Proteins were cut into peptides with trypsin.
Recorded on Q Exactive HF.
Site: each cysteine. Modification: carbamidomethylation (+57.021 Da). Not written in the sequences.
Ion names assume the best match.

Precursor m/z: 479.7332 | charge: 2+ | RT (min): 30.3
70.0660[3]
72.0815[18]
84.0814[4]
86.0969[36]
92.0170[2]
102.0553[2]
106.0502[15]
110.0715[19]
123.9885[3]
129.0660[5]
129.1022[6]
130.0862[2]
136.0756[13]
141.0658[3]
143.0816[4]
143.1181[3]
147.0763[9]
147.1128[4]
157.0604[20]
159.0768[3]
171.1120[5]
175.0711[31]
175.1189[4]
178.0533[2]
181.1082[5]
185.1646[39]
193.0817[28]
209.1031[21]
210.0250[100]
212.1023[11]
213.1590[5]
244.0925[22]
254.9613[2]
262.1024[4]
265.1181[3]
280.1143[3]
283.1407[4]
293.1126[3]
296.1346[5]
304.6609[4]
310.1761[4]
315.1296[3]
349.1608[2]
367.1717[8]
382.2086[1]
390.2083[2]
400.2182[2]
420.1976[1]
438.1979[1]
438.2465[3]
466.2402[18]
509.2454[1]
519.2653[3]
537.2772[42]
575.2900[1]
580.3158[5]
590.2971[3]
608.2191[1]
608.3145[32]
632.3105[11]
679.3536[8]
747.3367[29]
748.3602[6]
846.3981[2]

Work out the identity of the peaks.
  106.0502 y1 +S
  193.0817 y2 +S
  280.1143 y3 +S
  209.1031 b2 +HA
  296.1346 b3 +S
  367.1717 b4 +A
  466.2402 b5 +V
  537.2772 b6 +A
  608.3145 b7 +A
  304.6609 b7^2
  679.3536 b8 +A
  175.0711 y2-H2O
  262.1024 y3-H2O
  349.1608 b4-H2O
  519.2653 b6-H2O
  181.1082 a2
  438.2465 a5
  580.3158 a7
  141.0658 AS-H2O internal
  143.0816 AA internal
  143.1181 AV-CO internal
  159.0768 AS internal
  171.1120 AV internal
  72.0815 imm V
  110.0715 imm H

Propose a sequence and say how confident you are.
#1 HASAVAAASSS, 0.99

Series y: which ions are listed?
y1, y2 and y3.